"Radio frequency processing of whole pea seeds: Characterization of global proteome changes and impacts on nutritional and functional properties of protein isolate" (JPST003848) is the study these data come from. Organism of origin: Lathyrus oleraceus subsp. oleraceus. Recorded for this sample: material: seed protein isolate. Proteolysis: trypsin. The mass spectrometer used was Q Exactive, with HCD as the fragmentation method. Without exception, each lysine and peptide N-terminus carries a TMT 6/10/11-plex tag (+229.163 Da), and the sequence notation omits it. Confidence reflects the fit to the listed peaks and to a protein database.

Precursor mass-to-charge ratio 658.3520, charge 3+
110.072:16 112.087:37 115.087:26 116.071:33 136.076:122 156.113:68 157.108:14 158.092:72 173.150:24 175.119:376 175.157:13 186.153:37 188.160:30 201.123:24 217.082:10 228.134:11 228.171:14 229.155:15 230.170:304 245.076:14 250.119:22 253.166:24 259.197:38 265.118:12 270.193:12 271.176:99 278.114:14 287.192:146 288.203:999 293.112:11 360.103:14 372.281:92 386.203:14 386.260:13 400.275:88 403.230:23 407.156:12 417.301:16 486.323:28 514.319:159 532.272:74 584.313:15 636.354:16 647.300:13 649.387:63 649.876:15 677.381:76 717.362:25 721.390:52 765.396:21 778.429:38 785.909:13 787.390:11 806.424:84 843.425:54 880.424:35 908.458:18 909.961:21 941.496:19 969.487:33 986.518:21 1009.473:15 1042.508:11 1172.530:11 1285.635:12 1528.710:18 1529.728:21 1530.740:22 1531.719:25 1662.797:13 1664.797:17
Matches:
1. GINYEYKDEDLR	99%
Calculated mass: 1972.0308 Da; Share of listed intensity explained: 84%; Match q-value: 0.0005; Source protein: Glutathione S-transferase (KIW84_010133, A0A9D4YMK6); Protein positions: 27-38
Fragment annotation:
175.119	y1
288.203	y2
403.230	y3
532.272	y4
647.300	y5
584.313	y7^2
787.390	y10^2
287.192	b1
400.275	b2
514.319	b3
677.381	b4
806.424	b5
969.487	b6
721.390	b8^2
785.909	b9^2
843.425	b10^2
157.108	y1-H2O
158.092	y1-NH3
270.193	y2-H2O
271.176	y2-NH3
386.203	y3-NH3
259.197	a1
372.281	a2
486.323	a3
649.387	a4
778.429	a5
941.496	a6
217.082	int(DE-CO)
228.134	int(IN)
245.076	int(DE)
250.119	int(NY-CO)
265.118	int(YE-CO)
278.114	int(NY)
293.112	int(YE)
360.103	int(DED)
407.156	int(NYE)
636.354	int(YKD)
717.362	int(KDED)
765.396	int(EYKD)
112.087	Imm-R-NH3
136.076	Imm-Y
230.170	tag ion